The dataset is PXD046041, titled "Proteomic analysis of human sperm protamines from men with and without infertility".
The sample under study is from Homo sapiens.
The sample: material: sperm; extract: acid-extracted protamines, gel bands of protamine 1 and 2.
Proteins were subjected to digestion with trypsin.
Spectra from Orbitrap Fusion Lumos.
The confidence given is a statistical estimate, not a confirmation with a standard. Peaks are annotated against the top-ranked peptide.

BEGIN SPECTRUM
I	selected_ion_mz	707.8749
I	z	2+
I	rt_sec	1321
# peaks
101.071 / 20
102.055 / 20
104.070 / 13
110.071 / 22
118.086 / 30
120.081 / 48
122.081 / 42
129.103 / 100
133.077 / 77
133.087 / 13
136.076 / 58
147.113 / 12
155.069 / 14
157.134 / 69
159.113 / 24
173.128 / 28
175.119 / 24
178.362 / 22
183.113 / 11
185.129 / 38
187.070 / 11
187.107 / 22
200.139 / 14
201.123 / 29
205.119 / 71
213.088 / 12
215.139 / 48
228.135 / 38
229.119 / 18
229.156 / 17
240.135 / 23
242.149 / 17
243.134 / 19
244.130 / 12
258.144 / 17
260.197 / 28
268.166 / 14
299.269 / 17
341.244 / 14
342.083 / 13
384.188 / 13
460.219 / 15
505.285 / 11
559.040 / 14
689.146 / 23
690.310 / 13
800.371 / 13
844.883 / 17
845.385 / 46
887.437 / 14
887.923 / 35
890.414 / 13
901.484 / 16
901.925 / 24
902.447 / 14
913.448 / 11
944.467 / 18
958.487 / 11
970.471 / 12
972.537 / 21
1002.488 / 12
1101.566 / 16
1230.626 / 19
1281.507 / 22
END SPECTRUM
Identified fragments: 260.197 is y2 +KI | 901.484 is y8 | 972.537 is y9 +A | 1101.566 is y10 +E | 1230.626 is y11 +E | 185.129 is b2 +AL | 157.134 is a2 | 102.055 is Imm-E
Ranking:
- ALEEANADLEVKI | likely, 75%
- something else | unlikely, 25%
Neutral mass: 1413.735 Da